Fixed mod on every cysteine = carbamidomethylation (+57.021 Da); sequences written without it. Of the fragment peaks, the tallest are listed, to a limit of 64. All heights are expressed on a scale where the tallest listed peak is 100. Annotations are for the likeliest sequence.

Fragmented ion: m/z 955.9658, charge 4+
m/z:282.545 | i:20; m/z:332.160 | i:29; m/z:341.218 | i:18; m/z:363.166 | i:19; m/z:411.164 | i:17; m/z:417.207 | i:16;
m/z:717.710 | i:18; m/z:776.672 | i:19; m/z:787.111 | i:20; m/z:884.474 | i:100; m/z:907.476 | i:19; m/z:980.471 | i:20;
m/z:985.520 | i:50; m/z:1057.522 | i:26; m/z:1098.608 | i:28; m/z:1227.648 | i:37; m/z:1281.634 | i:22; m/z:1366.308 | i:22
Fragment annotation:
- 884.474: y7
- 985.520: y8
- 1227.648: y10
- 332.160: b3
- 1098.608: y9
- 363.166: int SFQ
- 341.218: int QLV
- 411.164: int ADSH
Suggested sequence: SPFTADSHQNFAMSFQLVDVNTGVELTPHQTFVR
P(correct): 0.60
Other candidates: anything else [0.40]

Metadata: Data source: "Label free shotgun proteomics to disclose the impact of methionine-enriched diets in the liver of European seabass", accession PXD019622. This one is from Dicentrarchus labrax. The sample: material: liver; time: 85 days of feeding. The peptides result from digestion with trypsin. These spectra were measured on Q Exactive.